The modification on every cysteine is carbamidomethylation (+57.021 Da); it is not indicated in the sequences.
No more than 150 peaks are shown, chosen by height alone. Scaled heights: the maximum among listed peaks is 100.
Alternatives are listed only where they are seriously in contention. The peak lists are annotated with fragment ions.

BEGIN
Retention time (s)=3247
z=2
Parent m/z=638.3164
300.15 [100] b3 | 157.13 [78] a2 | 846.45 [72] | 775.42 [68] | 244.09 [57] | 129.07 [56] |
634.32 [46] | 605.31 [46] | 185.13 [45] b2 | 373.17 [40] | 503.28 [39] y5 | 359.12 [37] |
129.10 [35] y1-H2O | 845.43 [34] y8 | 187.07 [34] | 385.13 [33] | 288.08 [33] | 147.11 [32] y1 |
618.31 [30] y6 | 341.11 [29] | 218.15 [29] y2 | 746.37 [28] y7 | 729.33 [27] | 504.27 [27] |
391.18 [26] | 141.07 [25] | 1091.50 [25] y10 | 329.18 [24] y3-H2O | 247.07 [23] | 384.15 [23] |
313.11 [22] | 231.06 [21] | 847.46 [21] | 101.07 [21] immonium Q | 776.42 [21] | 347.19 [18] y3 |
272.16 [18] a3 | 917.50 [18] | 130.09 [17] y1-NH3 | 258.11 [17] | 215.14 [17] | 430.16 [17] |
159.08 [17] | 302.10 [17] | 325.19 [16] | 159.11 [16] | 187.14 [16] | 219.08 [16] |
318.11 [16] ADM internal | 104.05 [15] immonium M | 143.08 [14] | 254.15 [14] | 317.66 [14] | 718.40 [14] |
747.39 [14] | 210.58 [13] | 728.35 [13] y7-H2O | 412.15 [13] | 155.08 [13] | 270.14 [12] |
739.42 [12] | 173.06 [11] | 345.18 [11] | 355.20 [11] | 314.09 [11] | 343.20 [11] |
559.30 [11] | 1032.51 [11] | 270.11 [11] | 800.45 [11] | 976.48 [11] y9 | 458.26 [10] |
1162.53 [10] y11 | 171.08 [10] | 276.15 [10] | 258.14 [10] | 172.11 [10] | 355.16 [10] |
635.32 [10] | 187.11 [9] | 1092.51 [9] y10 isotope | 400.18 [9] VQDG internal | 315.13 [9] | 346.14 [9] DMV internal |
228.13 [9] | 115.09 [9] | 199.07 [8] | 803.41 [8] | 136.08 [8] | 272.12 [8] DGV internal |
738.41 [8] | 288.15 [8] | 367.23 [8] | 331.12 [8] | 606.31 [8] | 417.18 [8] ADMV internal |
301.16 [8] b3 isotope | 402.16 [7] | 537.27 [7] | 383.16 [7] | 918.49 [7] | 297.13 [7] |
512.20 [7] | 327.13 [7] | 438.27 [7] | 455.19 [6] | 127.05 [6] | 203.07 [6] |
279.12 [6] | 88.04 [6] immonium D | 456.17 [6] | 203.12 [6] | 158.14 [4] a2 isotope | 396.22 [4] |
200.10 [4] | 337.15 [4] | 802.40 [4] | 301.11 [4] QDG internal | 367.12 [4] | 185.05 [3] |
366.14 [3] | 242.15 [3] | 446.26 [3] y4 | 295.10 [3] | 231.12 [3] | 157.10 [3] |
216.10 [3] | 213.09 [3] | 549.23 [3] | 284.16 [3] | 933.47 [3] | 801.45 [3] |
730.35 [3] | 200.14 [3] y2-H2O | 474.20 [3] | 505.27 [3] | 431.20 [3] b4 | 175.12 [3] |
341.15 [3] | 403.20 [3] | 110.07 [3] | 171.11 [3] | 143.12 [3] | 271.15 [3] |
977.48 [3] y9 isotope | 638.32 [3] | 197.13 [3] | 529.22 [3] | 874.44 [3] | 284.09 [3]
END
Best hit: LADMVQDGVEAK
How sure: secure
Formula: C53H90N14O20S
Monoisotopic mass: 1274.6177 Da
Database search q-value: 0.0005
Order not fixed by the main ion series: none

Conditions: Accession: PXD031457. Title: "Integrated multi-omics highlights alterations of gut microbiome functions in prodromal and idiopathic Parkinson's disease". The sample: organism: human gut metagenome; material: feces; clinical group: idiopathic REM sleep behaviour disorder. The enzyme used for digestion was trypsin. Analysis was carried out on Q Exactive HF.